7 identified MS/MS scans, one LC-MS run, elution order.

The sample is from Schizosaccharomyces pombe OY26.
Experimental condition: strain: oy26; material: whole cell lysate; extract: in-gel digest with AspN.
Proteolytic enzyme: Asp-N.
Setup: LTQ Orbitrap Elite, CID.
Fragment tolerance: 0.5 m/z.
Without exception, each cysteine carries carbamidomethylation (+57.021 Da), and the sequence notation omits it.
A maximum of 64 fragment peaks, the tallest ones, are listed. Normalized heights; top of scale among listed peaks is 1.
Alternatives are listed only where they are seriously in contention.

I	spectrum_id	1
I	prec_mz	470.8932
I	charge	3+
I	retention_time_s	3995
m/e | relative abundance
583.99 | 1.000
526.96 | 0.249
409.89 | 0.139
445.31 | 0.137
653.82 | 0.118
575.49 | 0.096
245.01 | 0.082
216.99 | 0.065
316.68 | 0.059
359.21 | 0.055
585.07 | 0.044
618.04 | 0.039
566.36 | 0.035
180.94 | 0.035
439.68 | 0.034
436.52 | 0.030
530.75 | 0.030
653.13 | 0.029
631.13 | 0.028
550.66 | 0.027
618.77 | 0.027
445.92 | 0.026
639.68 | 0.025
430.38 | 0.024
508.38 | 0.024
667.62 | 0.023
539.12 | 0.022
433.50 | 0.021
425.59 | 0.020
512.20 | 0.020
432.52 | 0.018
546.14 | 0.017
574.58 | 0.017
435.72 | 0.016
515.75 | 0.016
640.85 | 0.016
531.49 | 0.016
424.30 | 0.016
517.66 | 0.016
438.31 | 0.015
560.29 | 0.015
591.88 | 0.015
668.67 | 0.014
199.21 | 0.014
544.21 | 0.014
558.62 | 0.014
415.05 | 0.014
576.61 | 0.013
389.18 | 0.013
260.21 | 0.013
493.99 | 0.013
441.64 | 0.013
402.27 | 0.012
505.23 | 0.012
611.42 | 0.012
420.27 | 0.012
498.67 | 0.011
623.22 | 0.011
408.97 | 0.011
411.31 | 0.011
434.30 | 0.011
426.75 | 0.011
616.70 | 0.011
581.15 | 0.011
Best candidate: DENYAWLRKTD
Chance of being right: 99%
Bonds covered: 5 of 10 | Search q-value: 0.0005 | Protein match: Phenylalanine--tRNA ligase beta subunit (frs1, O42849) | Position in protein: 411-421 | Order not fixed by the main ion series: D1-E2, L7-D11
Assignments: 245.01 b2 | 316.68 y5(2+) | 359.21 b3 | 409.89 y6(2+) | 445.31 y7(2+) | 526.96 y8(2+) | 583.99 y9(2+)

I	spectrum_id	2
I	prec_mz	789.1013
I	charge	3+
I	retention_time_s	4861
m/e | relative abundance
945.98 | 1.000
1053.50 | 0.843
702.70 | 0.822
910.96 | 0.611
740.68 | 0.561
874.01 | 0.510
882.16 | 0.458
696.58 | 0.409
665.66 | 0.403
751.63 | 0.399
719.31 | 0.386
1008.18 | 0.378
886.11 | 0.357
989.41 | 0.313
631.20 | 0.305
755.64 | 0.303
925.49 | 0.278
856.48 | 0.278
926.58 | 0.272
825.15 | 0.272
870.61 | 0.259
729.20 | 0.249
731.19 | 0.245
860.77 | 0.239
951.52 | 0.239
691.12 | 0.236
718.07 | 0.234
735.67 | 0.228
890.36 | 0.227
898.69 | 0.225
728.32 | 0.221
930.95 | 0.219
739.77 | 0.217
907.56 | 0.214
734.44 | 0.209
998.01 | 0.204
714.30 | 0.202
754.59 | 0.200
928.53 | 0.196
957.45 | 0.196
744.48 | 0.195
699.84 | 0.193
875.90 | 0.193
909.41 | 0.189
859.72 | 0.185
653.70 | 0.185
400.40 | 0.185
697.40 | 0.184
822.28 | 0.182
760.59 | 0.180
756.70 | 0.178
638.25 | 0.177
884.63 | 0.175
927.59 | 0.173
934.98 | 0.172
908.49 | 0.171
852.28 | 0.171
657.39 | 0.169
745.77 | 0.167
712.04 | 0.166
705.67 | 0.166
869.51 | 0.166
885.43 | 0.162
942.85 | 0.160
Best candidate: DVHLSKAALEKARQTLQSQLE
Chance of being right: 90%
Bonds covered: 4 of 20 | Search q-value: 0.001 | Protein match: Putative nucleosome assembly protein C2D10.11C (SPBC2D10.11c, P78920) | Position in protein: 27-47 | Order not fixed by the main ion series: D1-T15, L16-Q17, L20-E21
Assignments: 702.70 b19(3+) | 825.15 b15(2+) | 907.56 y16(2+) or a9 | 945.98 b17(2+) | 989.41 b18(2+) | 1053.50 b19(2+)

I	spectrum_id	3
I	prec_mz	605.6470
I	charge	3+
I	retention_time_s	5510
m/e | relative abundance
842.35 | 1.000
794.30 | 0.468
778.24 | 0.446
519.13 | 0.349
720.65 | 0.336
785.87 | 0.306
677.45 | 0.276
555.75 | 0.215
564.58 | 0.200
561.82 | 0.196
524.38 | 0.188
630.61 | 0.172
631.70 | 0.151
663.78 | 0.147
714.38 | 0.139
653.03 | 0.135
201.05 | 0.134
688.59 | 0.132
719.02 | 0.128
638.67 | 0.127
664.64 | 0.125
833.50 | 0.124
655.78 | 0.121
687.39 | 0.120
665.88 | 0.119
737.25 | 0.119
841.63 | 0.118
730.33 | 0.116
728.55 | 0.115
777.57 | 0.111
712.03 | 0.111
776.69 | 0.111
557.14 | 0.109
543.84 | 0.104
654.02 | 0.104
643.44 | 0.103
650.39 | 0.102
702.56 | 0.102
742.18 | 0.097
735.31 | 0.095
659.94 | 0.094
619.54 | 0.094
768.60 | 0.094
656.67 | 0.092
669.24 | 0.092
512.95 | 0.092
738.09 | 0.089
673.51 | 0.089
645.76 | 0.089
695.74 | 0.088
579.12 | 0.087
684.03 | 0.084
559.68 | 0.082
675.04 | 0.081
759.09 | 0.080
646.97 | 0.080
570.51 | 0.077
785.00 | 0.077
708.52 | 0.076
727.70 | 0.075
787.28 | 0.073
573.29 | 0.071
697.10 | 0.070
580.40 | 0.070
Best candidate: DIIHKVFEKLSEDQN
Chance of being right: 99%
Bonds covered: 5 of 14 | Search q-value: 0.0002 | Protein match: Probable lysophospholipase 3 (plb3, O13857) | Position in protein: 381-395 | Order not fixed by the main ion series: D1-I2, I3-S11
Assignments: 201.05 a2 | 519.13 b13(3+) | 655.78 b11(2+) | 720.65 b12(2+) | 778.24 b13(2+) | 785.00 y13-18(2+) | 794.30 y13(2+) | 842.35 b14(2+)

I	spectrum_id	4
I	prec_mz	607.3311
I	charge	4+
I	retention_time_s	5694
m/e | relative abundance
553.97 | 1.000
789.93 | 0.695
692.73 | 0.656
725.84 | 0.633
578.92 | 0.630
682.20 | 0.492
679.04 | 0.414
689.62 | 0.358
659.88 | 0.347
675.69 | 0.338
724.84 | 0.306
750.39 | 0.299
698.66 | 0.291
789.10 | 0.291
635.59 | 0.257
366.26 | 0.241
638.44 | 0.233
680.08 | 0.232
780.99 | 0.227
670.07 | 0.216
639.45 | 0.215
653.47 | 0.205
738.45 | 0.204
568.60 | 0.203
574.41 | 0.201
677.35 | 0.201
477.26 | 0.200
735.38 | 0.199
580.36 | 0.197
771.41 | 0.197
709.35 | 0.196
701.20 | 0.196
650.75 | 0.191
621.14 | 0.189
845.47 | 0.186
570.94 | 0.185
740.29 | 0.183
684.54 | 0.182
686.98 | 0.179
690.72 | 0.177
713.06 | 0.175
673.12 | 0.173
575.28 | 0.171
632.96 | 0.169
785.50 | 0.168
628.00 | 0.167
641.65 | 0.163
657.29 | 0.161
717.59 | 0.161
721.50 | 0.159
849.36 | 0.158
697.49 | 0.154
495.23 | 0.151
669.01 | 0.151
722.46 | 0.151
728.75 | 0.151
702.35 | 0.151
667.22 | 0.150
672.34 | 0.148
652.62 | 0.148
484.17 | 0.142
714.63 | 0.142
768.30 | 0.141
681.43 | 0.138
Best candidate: DVHVNANVEALEKASKLLEPLH
Chance of being right: 99%
Bonds covered: 8 of 21 | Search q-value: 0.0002 | Protein match: Inclusion body clearance protein IML2 (SPBC83.16c, O94699) | Position in protein: 361-382 | Order not fixed by the main ion series: D1-H3, V4-N7, V8-E9, E12-K16, P20-H22
Assignments: 366.26 y3 | 495.23 y4 | 632.96 y11(2+) | 689.62 y12(2+) | 692.73 y19(3+) | 721.50 y6 | 724.84 y13(2+) | 750.39 b7 | 849.36 b8 or y7

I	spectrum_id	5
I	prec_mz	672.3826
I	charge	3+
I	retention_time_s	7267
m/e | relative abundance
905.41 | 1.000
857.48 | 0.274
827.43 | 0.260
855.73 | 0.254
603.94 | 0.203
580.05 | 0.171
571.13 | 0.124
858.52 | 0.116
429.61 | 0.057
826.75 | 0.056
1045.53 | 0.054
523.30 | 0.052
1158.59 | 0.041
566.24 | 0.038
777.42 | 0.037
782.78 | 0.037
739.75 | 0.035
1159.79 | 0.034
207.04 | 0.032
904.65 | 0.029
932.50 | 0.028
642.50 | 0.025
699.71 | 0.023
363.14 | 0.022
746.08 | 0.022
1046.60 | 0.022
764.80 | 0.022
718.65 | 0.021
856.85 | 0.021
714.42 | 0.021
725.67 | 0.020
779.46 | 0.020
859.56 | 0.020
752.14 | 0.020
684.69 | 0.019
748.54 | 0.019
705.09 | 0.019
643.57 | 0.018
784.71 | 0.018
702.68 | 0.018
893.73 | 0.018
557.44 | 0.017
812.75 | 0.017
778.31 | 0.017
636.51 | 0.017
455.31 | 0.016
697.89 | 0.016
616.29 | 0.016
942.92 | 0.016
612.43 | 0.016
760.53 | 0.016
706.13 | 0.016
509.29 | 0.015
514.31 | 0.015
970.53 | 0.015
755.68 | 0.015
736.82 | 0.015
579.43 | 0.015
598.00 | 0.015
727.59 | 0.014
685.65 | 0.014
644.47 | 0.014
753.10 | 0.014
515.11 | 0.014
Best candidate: DKISQAFAALLPVKAVGVMG
Chance of being right: 90%
Bonds covered: 6 of 19 | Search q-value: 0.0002 | Protein match: GMP synthase [glutamine-hydrolyzing] (gua2, Q9P772) | Position in protein: 455-474 | Order not fixed by the main ion series: D1-A9, P12-V16, M19-G20
Assignments: 207.04 y2 | 363.14 y4 | 523.30 b10(2+) | 580.05 b11(2+) | 603.94 b18(3+) | 827.43 b16(2+) | 855.73 b17(2+) | 857.48 y9 | 858.52 y9 iso1 | 905.41 b18(2+) | 932.50 b9 | 1045.53 b10 | 1046.60 b10 iso1 | 1158.59 b11 | 1159.79 b11 iso1

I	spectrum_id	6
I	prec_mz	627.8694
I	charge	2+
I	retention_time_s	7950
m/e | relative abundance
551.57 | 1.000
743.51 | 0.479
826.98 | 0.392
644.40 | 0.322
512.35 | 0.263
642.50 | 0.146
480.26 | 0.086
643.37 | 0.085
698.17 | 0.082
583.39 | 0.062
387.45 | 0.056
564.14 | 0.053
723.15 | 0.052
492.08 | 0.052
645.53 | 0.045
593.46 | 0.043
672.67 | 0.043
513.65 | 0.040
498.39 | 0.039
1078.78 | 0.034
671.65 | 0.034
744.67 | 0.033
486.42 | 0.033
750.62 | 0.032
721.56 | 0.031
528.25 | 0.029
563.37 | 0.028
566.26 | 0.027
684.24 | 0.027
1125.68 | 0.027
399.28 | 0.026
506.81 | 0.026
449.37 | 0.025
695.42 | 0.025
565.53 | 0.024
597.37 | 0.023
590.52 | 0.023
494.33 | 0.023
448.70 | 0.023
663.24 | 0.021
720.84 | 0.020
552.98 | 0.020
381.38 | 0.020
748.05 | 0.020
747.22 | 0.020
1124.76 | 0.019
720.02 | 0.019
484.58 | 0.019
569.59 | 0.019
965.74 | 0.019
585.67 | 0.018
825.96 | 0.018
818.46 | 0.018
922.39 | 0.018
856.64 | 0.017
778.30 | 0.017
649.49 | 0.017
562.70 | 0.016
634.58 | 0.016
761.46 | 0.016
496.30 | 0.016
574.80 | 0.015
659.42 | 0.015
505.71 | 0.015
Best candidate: GILDIVPTGVITG
Chance of being right: 90%
Bonds covered: 4 of 12 | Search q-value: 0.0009 | Protein match: Fructose-bisphosphate aldolase (fba1, P36580) | Position in protein: 2-14 | Order not fixed by the main ion series: G1-D4, P7-I11, T12-G13
Assignments: 399.28 b4 | 494.33 b5-18 | 512.35 b5 | 583.39 a6 | 593.46 b6-18 | 644.40 y7 | 645.53 y7 iso1 | 743.51 y8 | 744.67 y8 iso1 | 1078.78 b11

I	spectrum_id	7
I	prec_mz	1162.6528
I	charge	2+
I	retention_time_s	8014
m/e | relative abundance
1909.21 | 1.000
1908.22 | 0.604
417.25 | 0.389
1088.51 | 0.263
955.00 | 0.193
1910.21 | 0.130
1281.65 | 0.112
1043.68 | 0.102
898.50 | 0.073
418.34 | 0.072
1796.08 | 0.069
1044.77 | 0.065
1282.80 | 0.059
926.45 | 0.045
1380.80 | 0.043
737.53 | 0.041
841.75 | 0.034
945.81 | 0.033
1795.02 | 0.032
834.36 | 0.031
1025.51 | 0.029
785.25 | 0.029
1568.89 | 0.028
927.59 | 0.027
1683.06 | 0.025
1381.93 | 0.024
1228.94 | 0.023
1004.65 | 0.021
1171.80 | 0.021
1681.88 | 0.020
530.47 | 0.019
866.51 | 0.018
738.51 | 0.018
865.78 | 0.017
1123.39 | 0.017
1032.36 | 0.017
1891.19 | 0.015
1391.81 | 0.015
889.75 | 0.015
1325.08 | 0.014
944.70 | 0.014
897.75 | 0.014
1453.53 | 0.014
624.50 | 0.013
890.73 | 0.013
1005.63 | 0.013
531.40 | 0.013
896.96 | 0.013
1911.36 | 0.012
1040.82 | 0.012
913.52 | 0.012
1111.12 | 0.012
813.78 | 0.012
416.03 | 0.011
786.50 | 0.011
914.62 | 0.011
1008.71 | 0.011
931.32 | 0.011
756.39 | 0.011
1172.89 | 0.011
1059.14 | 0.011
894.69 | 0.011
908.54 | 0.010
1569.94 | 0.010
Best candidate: DLVAIMSTLVKPNGEILIPGIM
Chance of being right: 90%
Bonds covered: 6 of 21 | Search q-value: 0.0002 | Protein match: Cys-Gly metallodipeptidase dug1 (dug1, Q9P6I2) | Position in protein: 243-264 | Order not fixed by the main ion series: D1-L9, P12-E15, P19-I21
Assignments: 417.25 y4 | 418.34 y4 iso1 | 926.45 b9-18 | 927.59 b9-18 iso1 | 1025.51 b10-18 | 1043.68 b10 | 1044.77 b10 iso1 | 1088.51 b21(2+) | 1171.80 b11 | 1172.89 b11 iso1 | 1281.65 y12 | 1282.80 y12 iso1 | 1380.80 y13 | 1381.93 y13 iso1 | 1568.89 b15 | 1569.94 b15 iso1 | 1796.08 y17-17 | 1908.22 b18